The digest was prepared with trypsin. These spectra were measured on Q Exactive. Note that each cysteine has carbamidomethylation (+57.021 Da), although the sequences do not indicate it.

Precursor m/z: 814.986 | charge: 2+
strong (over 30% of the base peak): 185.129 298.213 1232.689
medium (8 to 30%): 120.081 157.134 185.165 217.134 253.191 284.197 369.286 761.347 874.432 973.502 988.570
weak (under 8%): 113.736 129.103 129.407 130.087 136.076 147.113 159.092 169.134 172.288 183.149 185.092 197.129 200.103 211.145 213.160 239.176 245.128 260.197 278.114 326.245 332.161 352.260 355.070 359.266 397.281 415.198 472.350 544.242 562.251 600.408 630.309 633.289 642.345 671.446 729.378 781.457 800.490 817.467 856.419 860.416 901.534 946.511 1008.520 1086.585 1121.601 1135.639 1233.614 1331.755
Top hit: IALVPFSTEAQIVLK (0.99)
Bonds covered: 13 of 14 | Measured neutral mass: 1627.957 Da
Fragment annotation: 120.081 [Imm-F], 129.103 [y1-H2O], 130.087 [y1-NH3], 147.113 [y1], 157.134 [a2], 169.134 [internal VP-CO], 185.129 [b2], 185.165 [internal LV-CO], 197.129 [internal VP], 200.103 [internal AQ], 213.160 [internal LV], 217.134 [internal PF-CO], 245.128 [internal PF], 260.197 [y2], 284.197 [internal ALV], 298.213 [b3], 326.245 [internal IVL], 332.161 [internal PFS], 359.266 [y3], 369.286 [a4], 397.281 [b4], 472.350 [y4], 562.251 [internal PFSTE], 600.408 [y5], 633.289 [internal PFSTEA], 671.446 [y6], 800.490 [y7], 901.534 [y8], 988.570 [y9], 1135.639 [y10], 1232.689 [y11], 1331.755 [y12]